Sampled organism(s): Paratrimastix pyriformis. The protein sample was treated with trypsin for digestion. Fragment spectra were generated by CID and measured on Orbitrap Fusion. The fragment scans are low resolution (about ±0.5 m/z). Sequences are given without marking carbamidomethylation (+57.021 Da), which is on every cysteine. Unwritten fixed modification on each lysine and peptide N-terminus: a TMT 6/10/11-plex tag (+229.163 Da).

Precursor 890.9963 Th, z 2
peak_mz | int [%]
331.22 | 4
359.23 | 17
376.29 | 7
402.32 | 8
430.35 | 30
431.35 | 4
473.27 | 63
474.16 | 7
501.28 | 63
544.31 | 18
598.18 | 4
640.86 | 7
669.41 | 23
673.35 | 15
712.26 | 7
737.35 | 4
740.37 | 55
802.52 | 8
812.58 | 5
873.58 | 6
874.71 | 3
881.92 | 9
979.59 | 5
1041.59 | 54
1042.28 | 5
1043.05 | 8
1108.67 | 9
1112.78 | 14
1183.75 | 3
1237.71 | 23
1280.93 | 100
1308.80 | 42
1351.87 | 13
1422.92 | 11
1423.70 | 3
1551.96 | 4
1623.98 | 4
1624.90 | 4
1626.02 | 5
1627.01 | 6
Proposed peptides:
* EAAPAAPAAEEAPK (99%)
Modifications: only the fixed ones | Monoisotopic mass: 1779.9773 Da | Bonds covered: 12 of 13 | Taxon: Paratrimastix pyriformis | Measured neutral mass: 1779.978 Da | Order taken from the database: P7-A8
Ions assigned: {"y1": 376.29, "y3": 544.31, "y4": 673.35, "y5": 802.52, "y6": 873.58, "y8": 1041.59, "y9": 1112.78, "y10": 1183.75, "y11": 1280.93, "y11++": 640.86, "y12": 1351.87, "y13": 1422.92, "b1": 359.23, "b2": 430.35, "b3": 501.28, "b4": 598.18, "b5": 669.41, "b6": 740.37, "b9": 979.59, "b10": 1108.67, "b11": 1237.71, "b12": 1308.80, "a1": 331.22, "a2": 402.32, "y2 or a3": 473.27, "parent-H2O++": 881.92, "b2 isotope": 431.35, "y6 isotope": 874.71}